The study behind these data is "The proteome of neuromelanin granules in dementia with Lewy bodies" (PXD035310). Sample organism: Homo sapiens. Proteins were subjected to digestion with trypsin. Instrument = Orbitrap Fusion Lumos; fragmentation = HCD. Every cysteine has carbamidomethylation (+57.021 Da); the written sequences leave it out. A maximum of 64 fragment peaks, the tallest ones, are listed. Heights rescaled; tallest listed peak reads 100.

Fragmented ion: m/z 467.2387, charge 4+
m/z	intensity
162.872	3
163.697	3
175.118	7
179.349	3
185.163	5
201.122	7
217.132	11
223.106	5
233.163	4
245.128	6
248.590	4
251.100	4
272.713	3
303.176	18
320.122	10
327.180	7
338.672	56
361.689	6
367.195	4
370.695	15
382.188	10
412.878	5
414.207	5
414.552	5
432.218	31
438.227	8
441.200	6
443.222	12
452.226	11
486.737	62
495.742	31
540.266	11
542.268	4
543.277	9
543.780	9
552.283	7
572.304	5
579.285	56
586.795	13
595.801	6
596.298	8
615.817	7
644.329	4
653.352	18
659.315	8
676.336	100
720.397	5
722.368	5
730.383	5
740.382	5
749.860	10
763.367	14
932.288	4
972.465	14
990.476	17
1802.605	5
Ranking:
1. M(ox)RHVISYSLSPFEQR (firm, 99%)
PTMs: oxidation on M1
Chemical formula: C82H128N24O24S
Explained intensity: 84%
Cleavages seen: 12 of 14
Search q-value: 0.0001
Protein: Cytochrome b-c1 complex subunit 8 (UQCRQ, O14949)
Position in protein: 11-25
Taxon: Homo sapiens
Order not shown by the fragments: M1-H3
Peak identities: 175.12 = y1 +R | 303.18 = y2 +Q | 432.22 = y3 +E | 579.29 = y4 +F | 676.34 = y5 +P | 338.67 = y5^2 | 763.37 = y6 +S | 382.19 = y6^2 | 441.20 = b3 +M(ox)RH | 540.27 = b4 +V | 653.35 = b5 +I | 327.18 = b5^2 | 740.38 = b6 +S | 370.70 = b6^2 | 452.23 = b7^2 +Y | 990.48 = b8 +S | 495.74 = b8^2 | 552.28 = b9^2 +L | 595.80 = b10^2 +S | 644.33 = b11^2 +P | 414.21 = y3-H2O | 659.32 = y5-NH3 | 722.37 = b6-H2O | 361.69 = b6-H2O^2 | 443.22 = b7-H2O^2 | 972.47 = b8-H2O | 486.74 = b8-H2O^2 | 543.28 = b9-H2O^2 | 586.80 = b10-H2O^2 | 201.12 = int. IS | 217.13 = int. PF-CO | 223.11 = int. SY-CO | 245.13 = int. PF | 251.10 = int. SY | 543.78 = b9-H2O^2 isotope